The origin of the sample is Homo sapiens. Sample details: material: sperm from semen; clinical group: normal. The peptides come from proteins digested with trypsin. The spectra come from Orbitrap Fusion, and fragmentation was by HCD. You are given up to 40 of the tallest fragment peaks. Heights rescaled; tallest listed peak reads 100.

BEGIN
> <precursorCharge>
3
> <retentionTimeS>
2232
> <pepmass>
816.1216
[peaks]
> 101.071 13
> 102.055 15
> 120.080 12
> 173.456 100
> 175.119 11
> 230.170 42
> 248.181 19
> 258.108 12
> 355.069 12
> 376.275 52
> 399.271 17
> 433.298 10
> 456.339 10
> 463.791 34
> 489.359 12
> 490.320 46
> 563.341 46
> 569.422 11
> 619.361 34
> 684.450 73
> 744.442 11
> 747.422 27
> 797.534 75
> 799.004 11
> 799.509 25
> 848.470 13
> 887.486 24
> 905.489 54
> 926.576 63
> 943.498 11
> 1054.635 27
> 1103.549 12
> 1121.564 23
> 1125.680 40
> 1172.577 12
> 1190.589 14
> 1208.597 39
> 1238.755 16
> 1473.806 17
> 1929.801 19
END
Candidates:
- [TMT6plex]-ILLDLEQALSSEGTQENK[TMT6plex]: very strong
Monoisotopic mass: 2445.3368 Da | Matched intensity: 66% | Backbone bonds with an ion: 15 of 17 | Precursor neutral mass: 2445.343 Da | Residues the ladder does not order: I1-L2, S11-E12
Peak identities: 101.071 (imm Q); 102.055 (imm E); 230.170 (cleaved tag); 258.108 (internal EQ); 376.275 (y1); 456.339 (b2); 490.320 (y2); 569.422 (b3); 619.361 (y3); 684.450 (b4); 747.422 (y4); 797.534 (b5); 848.470 (y5); 887.486 (y6-18); 905.489 (y6); 926.576 (b6); 1054.635 (b7); 1103.549 (y8-18); 1121.564 (y8); 1125.680 (b8); 1190.589 (y9-18); 1208.597 (y9); 1238.755 (b9)